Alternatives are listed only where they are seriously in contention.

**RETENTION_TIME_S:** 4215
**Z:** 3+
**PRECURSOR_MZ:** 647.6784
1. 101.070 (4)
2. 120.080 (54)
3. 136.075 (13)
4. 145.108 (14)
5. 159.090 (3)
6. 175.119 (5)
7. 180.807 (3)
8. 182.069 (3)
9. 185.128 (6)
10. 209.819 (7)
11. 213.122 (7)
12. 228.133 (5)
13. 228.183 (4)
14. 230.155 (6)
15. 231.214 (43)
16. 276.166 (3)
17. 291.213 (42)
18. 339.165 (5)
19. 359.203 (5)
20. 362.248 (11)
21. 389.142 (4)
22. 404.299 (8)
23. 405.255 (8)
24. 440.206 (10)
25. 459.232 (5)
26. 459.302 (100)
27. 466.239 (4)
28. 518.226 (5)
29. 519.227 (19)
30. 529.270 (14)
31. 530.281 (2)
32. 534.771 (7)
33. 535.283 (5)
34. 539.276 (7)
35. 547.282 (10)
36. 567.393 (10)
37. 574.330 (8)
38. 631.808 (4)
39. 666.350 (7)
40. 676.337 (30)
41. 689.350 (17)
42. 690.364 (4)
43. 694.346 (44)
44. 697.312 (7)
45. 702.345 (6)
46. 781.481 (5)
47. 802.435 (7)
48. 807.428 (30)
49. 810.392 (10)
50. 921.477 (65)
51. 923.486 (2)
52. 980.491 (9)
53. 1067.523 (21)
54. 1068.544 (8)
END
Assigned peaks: y1 +K[iTRAQ4plex] 291.21; y2 +A 362.25; y3 +P 459.30; y3^2+ 230.16; y4 +D 574.33; y5 +D 689.35; y6 +I 802.44; b2 +[iTRAQ4plex]-VD 359.20; b4 +TS 547.28; b5 +F 694.35; b6 +L 807.43; b7 +N 921.48; b8 +F 1068.54; b4-18 529.27; b5-18 676.34; a5 666.35; AI internal 185.13; LN internal 228.13; F immonium 120.08; whole tag 145.11
Peptide matches:
* [iTRAQ4plex]-VDTSFLNFAIDDPAK[iTRAQ4plex] [almost certain, 99%]
Elemental formula: C83[13C]6H137N19[15N]2O27 | Calculated monoisotopic mass: 1940.0135 Da | Error: -0.1 ppm | Matched intensity: 65%

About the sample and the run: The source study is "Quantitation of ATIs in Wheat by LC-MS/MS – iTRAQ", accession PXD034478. Species in the dataset: Triticum aestivum and Triticum turgidum subsp. durum. Sample conditions: material: wholemeal flour (grain); extract: total extractable protein (50% 1-propanol, Tris-HCl, DTT), tryptic peptides; itraq mix: control cultivar (114, 116) and ATI-silenced line (115, 117). The peptides come from proteins digested with trypsin. Instrument of acquisition: Q Exactive HF.